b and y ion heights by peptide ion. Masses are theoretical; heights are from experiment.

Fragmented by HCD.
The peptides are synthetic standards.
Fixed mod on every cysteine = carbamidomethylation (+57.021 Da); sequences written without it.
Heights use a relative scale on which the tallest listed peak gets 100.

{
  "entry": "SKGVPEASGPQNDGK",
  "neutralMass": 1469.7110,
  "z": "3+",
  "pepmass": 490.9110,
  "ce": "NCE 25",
  "x": [658.315,329.661,715.337,358.172,598.320,401.688,802.369,372.224,669.357,550.254,335.182,813.410,433.204,756.389,299.663,561.263,378.698,204.134,437.207,216.134,873.406,147.113,235.142],
  "I": [100,93,68,62,61,60,55,48,47,46,28,24,19,18,18,17,15,15,13,11,11,11,7],
  "annotation": ["y6","y6++","y7","y7++","b6","y8++","y8","b4","b7","y11++","b7++","b9","y4","b8","b6++","y5","b8++","y2","y9++","b2","y9","y1","b5++"]
}

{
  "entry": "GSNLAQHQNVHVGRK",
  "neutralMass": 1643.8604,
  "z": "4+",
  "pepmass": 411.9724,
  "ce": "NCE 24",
  "x": [500.943,425.234,462.929,637.347,537.799,145.061,459.304,401.555,147.113,469.270,596.363,601.829,259.104,360.235,358.869,372.188],
  "I": [100,65,62,40,27,18,13,8,8,6,5,5,5,4,3,3],
  "annotation": ["y13+++","y11+++","y12+++","y11++","y9++","b2","y4","y10+++","y1","y8++","y5","y10++","b3","y3","y9+++","b4"]
}

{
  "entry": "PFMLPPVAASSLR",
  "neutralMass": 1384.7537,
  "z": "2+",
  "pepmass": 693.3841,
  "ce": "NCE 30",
  "x": [897.515,376.169,245.128,449.261,1141.640,1010.599,800.462,489.253,703.410,1288.708,604.341,586.306,533.304,400.735,175.119,462.267,288.203,375.235],
  "I": [100,40,34,20,12,11,9,8,7,3,2,2,2,1,1,1,1,1],
  "annotation": ["y9","b3","b2","y9++","y11","y10","y8","b4","y7","y12","y6","b5","y5","y8++","y1","y4","y2","y3"]
}

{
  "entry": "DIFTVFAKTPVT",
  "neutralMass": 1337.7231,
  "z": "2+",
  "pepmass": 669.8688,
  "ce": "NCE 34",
  "x": [229.118,316.187,763.435,376.187,120.066,417.234,477.234,545.329,616.366,1023.551,862.503,963.551,576.303,219.134,794.408,723.371,612.355,1110.619,560.805,431.755,922.503,461.755,382.221,1120.604,1219.672,555.813],
  "I": [100,63,31,30,29,27,25,20,19,11,8,5,5,5,3,2,2,1,1,1,1,1,1,1,1,1],
  "annotation": ["b2","y3","y7","b3","y1","y4","b4","y5","y6","b9","y8","y9","b5","y2","b7","b6","y11++","y10","b10++","y8++","b8","b8++","y7++","b10","b11","y10++"]
}

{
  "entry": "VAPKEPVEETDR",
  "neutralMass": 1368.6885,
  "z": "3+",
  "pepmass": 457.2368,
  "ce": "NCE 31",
  "x": [600.299,845.400,171.113,649.279,520.236,974.443,391.194,175.119,551.772,635.817,622.356,423.204,290.146,311.682,525.303,1102.537,748.347,721.424,374.677,487.725,598.296,325.143,196.100,260.622,268.166,396.261,850.467,361.216],
  "I": [100,77,62,56,39,34,28,22,19,13,10,8,8,6,6,5,4,3,2,2,1,1,1,1,1,1,1,1],
  "annotation": ["y10++","y7","b2","y5","y4","y8","y3","y1","y9++","y11++","b6","y7++","y2","b6++","b5","y9","y6","b7","y6++","y8++","b11++","y5++","y3++","y4++","b3","b4","b8","b7++"]
}

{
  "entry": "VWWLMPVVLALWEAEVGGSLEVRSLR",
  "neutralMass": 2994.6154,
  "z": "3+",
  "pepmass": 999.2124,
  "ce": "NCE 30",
  "x": [1140.639,1206.159,1355.741,286.155,472.234,1262.701,585.318,936.502,993.044,1042.579,716.359,1092.113,175.119,630.405,844.442,900.984,1172.675,686.881,375.235,1372.754,1073.606,288.203],
  "I": [100,32,26,24,21,19,7,4,4,4,3,2,2,2,2,2,1,1,1,1,1,1],
  "annotation": ["y21++","y22++","y24++","b2","b3","y23++","b4","y17++","y18++","y19++","b5","y20++","y1","y5","y15++","y16++","y11","y13++","y3","y13","y10","y2"]
}

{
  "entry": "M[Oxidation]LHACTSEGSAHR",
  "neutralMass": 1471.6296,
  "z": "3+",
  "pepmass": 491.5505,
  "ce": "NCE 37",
  "x": [527.268,656.311,175.119,470.247,383.215,398.186,312.178,743.343,469.223,629.253,264.138,235.627,730.301,156.593,192.111,844.391,817.333,315.130,1004.421,606.762,261.127,1075.458,372.175,365.654,328.659,235.115,946.376,502.714,422.699],
  "I": [100,37,36,23,21,20,19,17,17,14,10,8,6,6,5,4,4,4,3,3,3,2,2,1,1,1,1,1,1],
  "annotation": ["y5","y6","y1","y4","y3","b3","y2","y7","b4","b5","y5++","y4++","b6","y2++","y3++","y8","b7","b5++","y9","y11++","b2","y10","y7++","b6++","y6++","b4++","b8","y9++","y8++"]
}

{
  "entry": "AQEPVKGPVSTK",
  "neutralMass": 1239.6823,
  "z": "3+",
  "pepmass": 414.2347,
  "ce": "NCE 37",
  "x": [588.335,335.193,716.430,200.103,147.113,248.160,456.779,531.314,815.499,912.551,358.719,266.160,434.261,329.146,408.253],
  "I": [100,67,65,56,51,32,28,27,26,13,13,11,10,6,4],
  "annotation": ["y6","y3","y7","b2","y1","y2","y9++","y5","y8","y9","y7++","y5++","y4","b3","y8++"]
}

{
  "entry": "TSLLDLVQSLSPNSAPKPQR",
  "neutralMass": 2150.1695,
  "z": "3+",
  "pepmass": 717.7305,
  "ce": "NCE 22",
  "x": [705.378,868.968,754.913,641.349,541.291,925.510,597.833,811.455,742.435,497.775,302.171,982.052,643.366,415.255,530.282,870.493,189.087,957.525,313.193,1157.641,1070.609],
  "I": [100,76,72,56,46,41,23,23,22,18,18,16,16,15,14,10,8,8,4,4,4],
  "annotation": ["y13++","y16++","y14++","y12++","y10++","y17++","y11++","y15++","b7","y9++","b3","y18++","b6","b4","b5","b8","b2","b9","y5++","b11","b10"]
}

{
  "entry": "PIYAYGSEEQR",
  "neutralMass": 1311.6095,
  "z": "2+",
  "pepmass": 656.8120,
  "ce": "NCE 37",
  "x": [1102.480,211.144,939.417,868.380,705.316,303.178,175.119,374.207,1215.564,432.220,445.245,648.295,561.263],
  "I": [100,74,55,50,43,28,25,24,17,11,9,9,3],
  "annotation": ["y9","b2","y8","y7","y6","y2","y1","b3","y10","y3","b4","y5","y4"]
}

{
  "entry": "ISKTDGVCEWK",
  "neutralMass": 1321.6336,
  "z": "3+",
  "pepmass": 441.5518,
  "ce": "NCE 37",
  "x": [333.192,147.113,622.265,994.430,778.355,893.382,462.235,602.314,351.195,201.123,721.334],
  "I": [100,69,59,50,33,27,13,10,9,7,6],
  "annotation": ["y2","y1","y4","y8","y6","y7","y3","b6","b7++","b2","y5"]
}

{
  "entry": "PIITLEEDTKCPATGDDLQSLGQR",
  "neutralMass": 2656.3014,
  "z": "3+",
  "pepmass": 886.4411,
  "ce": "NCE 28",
  "x": [211.144,1224.090,1167.547,324.228,1357.671,1060.482,425.276,1088.533,873.926,679.339,1117.024,560.315,1189.581,360.199,688.374,759.354,995.960,801.458,916.485,931.439,1031.512,538.360,667.403,1517.701,175.119,911.472,650.826,1140.615,734.871,473.283,1300.645,1280.632,796.445,1260.618,1012.520,785.395,928.933,595.294,303.178,699.353],
  "I": [100,45,39,38,34,31,27,27,23,23,20,19,18,16,16,16,14,14,14,12,10,10,8,8,8,7,7,7,6,6,5,5,5,4,4,4,3,2,2,2],
  "annotation": ["b2","y22++","y21++","b3","y13","y19++","b4","y10","y16++","y13++","y20++","y5","y11","y3","y6","y14++","y18++","y7","y8","y17++","y9","b5","b6","y14","y1","b8","b11++","b10","b13++","y4","b11","y23++","b7","y12","b9","b14++","b17++","y11++","y2","b12++"]
}

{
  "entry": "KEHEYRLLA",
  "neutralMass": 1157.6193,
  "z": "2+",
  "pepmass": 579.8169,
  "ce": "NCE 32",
  "x": [451.248,901.489,764.430,1030.532,635.388,535.293,478.751,515.769,258.145,395.204,472.324,524.246,422.209,687.310,203.139],
  "I": [100,59,51,40,33,21,10,10,8,8,5,5,4,2,2],
  "annotation": ["y7++","y7","y6","y8","y5","b8++","b7++","y8++","b2","b3","y4","b4","b6++","b5","y2"]
}

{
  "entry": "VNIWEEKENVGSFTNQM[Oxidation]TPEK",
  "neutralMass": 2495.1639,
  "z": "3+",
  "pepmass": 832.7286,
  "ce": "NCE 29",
  "x": [214.119,373.208,964.440,1085.491,1255.562,863.393,863.409,327.203,1142.548,992.452,1142.034,1111.509,749.350,621.291,147.113,474.256,771.367,1028.505],
  "I": [100,41,36,30,28,26,26,19,15,15,15,12,10,10,9,8,8,7],
  "annotation": ["b2","y3","y8","y18++","y11","y7","y15++","b3","b9","y17++","y19++","y9","y6","y5","y1","y4","b6","b8"]
}